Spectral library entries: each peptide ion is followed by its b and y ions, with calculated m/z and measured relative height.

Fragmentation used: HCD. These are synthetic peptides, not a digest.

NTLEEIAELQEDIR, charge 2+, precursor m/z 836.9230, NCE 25
175.119 787 (y1)
216.098 2443 (b2)
288.203 1445 (y2)
329.182 1581 (b3)
403.230 812 (y3)
458.225 1935 (b4)
532.273 1650 (y4)
587.267 3384 (b5)
608.314 88 (y10^2)
660.331 3630 (y5)
672.836 113 (y11^2)
700.351 1934 (b6)
729.378 436 (y12^2)
771.388 1058 (b7)
773.415 3665 (y6)
900.431 1175 (b8)
902.458 4839 (y7)
973.495 10000 (y8)
1013.515 810 (b9)
1086.579 3804 (y9)
1141.573 195 (b10)
1215.622 3669 (y10)
1270.616 251 (b11)
1344.664 3687 (y11)
1385.643 185 (b12)
1457.748 1155 (y12)

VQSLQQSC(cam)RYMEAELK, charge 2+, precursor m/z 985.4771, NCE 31
147.113 3835 (y1)
228.134 4890 (b2)
260.197 10000 (y2)
315.166 4412 (b3)
389.239 1118 (y3)
460.277 4492 (y4)
755.842 3567 (b12^2)
828.398 1672 (y13^2)
855.882 1349 (b14^2)
871.914 4636 (y14^2)
935.943 3730 (y15^2)
1286.587 1854 (y10)
1581.715 1223 (b13)

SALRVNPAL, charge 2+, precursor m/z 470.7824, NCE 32
132.102 586 (y1)
159.076 463 (b2)
203.139 110 (y2)
214.634 15 (b4^2)
264.169 30 (b5^2)
272.160 42 (b3)
300.192 567 (y3)
321.190 1946 (b6^2)
369.716 1028 (b7^2)
405.235 108 (b8^2)
414.235 24 (y4)
428.262 327 (b4)
527.330 357 (b5)
641.373 10000 (b6)
669.404 114 (y6)
738.426 45 (b7)
782.488 553 (y7)
809.463 856 (b8)
853.525 21 (y8)

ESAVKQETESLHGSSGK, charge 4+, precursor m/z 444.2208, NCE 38
147.113 3745 (y1)
204.134 2766 (y2)
217.082 623 (b2)
258.145 241 (b5^2)
286.643 5181 (y6^2)
291.166 2522 (y3)
343.185 646 (y7^2)
378.198 2278 (y4)
386.695 1350 (b7^2)
386.701 1350 (y8^2)
435.220 10000 (y5)
437.219 441 (b8^2)
451.222 583 (y9^2)
463.232 531 (y13^3)
495.239 146 (b14^3)
501.741 475 (b9^2)
501.746 475 (y10^2)
524.250 770 (b15^3)
572.279 7832 (y6)
685.363 1727 (y7)
772.384 2549 (b7)
772.395 2549 (y8)
901.437 848 (y9)
1002.474 812 (b9)
1002.485 812 (y10)
1131.528 423 (y11)

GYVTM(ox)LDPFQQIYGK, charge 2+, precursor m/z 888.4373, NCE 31
147.113 538 (y1)
204.134 2244 (y2)
221.092 2798 (b2)
320.160 1240 (b3)
367.198 4106 (y3)
421.208 983 (b4)
480.282 1405 (y4)
490.764 200 (y8^2)
568.244 667 (b5)
608.340 1373 (y5)
681.328 407 (b6)
728.861 298 (y12^2)
736.399 819 (y6)
796.355 394 (b7)
883.467 417 (y7)
893.407 81 (b8)
980.520 10000 (y8)
1040.476 67 (b9)
1095.547 3933 (y9)
1168.534 57 (b10)
1208.631 2632 (y10)
1296.593 184 (b11)
1355.666 927 (y11)
1409.677 80 (b12)
1456.714 1033 (y12)
1555.782 74 (y13)

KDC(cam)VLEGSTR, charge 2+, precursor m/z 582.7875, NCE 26
175.119 867 (y1)
244.129 2010 (b2)
404.160 443 (b3)
420.220 3640 (y4)
503.228 1182 (b4)
549.263 2986 (y5)
616.312 1118 (b5)
662.347 4648 (y6)
745.355 1614 (b6)
761.415 2322 (y7)
802.376 373 (b7)
921.446 4751 (y8)
990.456 398 (b9)
1036.473 10000 (y9)

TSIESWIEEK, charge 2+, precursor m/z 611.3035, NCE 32
147.113 923 (y1)
189.087 4993 (b2)
276.155 2020 (y2)
302.171 615 (b3)
352.684 60 (y5^2)
405.198 2727 (y3)
431.214 442 (b4)
517.264 497 (y8^2)
518.282 2595 (y4)
704.361 2206 (y5)
791.393 8491 (y6)
817.409 54 (b7)
920.436 10000 (y7)
1033.520 4753 (y8)
1120.552 1262 (y9)

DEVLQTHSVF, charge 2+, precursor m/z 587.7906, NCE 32
166.086 5840 (y1)
245.077 10000 (b2)
344.145 2930 (b3)
416.222 290 (y7^2)
489.246 978 (y4)
590.293 1508 (y5)
718.352 1150 (y6)
831.436 3206 (y7)
910.427 966 (b8)
930.504 1122 (y8)
1009.495 626 (b9)

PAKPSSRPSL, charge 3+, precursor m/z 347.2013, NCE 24
132.102 1378 (y1)
169.097 789 (b2)
197.626 165 (b4^2)
219.134 455 (y2)
241.142 199 (b5^2)
280.164 202 (y5^2)
297.192 1245 (b3)
316.187 1041 (y3)
362.709 1364 (b7^2)
372.206 5034 (y7^2)
411.235 235 (b8^2)
436.253 1639 (y8^2)
454.751 4187 (b9^2)
471.772 5059 (y9^2)
559.320 2793 (y5)
646.352 1802 (y6)
724.410 117 (b7)
743.405 10000 (y7)

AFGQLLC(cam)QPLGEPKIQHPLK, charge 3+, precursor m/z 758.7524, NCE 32
147.113 1026 (y1)
219.113 7437 (b2)
260.197 536 (y2)
276.134 1589 (b3)
357.250 7021 (y3)
404.193 2927 (b4)
480.803 1741 (y8^2)
494.309 1388 (y4)
517.277 1989 (b5)
573.835 789 (y10^2)
622.367 1105 (y5)
630.361 977 (b6)
630.377 977 (y11^2)
678.904 10000 (y12^2)
742.933 1344 (y13^2)
822.948 8467 (y14^2)
879.490 8711 (y15^2)
936.032 5859 (y16^2)
960.599 6758 (y8)
1000.062 255 (y17^2)
1028.572 3730 (y18^2)
1089.641 661 (y9)
1128.587 220 (b10)
1146.663 2825 (y10)
1259.747 626 (y11)
1356.800 6123 (y12)
1644.889 166 (y14)

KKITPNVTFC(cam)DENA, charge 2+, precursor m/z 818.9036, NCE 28
204.098 5703 (y2)
370.281 3882 (b3)
471.329 7778 (b4)
608.198 4561 (y5)
652.837 4846 (b11^2)
717.358 6069 (b12^2)
774.380 8066 (b13^2)
781.493 10000 (b7)
856.314 4160 (y7)
882.541 6230 (b8)
1029.609 8013 (b9)
1166.478 4834 (y10)
1304.667 3948 (b11)
1433.709 2327 (b12)